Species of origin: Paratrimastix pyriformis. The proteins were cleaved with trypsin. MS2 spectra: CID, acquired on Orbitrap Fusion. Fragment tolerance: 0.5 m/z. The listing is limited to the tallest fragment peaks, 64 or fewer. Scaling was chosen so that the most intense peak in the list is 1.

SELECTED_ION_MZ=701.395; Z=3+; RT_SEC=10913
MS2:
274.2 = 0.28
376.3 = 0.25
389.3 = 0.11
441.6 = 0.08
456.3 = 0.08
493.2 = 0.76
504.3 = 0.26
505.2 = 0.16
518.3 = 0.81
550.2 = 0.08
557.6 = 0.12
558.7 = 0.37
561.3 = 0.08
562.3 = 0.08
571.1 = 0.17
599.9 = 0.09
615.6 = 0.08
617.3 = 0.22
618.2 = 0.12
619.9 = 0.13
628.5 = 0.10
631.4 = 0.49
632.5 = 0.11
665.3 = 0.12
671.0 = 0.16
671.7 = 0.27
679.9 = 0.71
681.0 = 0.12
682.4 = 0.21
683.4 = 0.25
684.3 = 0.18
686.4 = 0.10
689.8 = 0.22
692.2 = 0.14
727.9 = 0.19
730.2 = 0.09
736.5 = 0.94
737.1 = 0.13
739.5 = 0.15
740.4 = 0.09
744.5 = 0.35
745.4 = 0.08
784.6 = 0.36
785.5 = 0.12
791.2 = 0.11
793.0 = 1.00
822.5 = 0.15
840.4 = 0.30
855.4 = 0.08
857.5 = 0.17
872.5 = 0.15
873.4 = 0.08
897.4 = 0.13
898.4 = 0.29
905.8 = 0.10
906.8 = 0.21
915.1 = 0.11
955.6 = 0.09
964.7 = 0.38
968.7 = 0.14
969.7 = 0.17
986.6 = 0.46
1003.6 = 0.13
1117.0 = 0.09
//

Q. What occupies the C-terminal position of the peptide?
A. It is arginine (R).

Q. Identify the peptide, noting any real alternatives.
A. (tmt)-IIDPATYLNQLIEDVR
Match confidence: high

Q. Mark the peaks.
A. 274.2 y2 | 389.3 y3 | 518.3 y4 | 631.4 y5 | 744.5 y6 | 872.5 y7 | 986.6 y8 | 682.4 y11++ | 456.3 b2 | 739.5 b5 | 840.4 b6 | 1003.6 b7 | 558.7 b8++ | 679.9 b10++ | 736.5 b11++ | 793.0 b12++ | 857.5 b13++ | 915.1 b14++ | 964.7 b15++ | 822.5 b6-H2O | 671.0 b10-H2O++ | 955.6 b15-H2O++ | 632.5 y5 iso1 | 740.4 b5 iso1 | 745.4 y6 iso1 | 873.4 y7 iso1

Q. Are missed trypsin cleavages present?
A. It has none.